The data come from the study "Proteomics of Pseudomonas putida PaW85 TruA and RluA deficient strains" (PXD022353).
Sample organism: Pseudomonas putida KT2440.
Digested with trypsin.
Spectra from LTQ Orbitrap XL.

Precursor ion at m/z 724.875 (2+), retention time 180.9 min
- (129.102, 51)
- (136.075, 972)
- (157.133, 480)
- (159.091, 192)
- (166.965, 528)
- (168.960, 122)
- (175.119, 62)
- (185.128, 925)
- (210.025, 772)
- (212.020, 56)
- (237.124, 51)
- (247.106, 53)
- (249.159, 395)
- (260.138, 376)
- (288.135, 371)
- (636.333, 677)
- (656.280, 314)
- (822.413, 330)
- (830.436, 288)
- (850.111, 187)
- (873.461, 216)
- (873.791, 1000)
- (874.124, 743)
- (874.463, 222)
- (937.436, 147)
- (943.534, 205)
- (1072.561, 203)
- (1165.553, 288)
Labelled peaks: 636.333 is y6 | 822.413 is y7 +W | 937.436 is y8 +D | 1165.553 is y10 +DL | 185.128 is b2 +IA | 129.102 is y1-H2O | 157.133 is a2 | 136.075 is imm Y | 159.091 is imm W
Potential peptides: {"IAVDLDWPTYAGK": "moderate", "IAVDIDWPTYAGK": "very weak"}
Mass alone cannot separate the I and L versions.
Observed mass: 1447.735 Da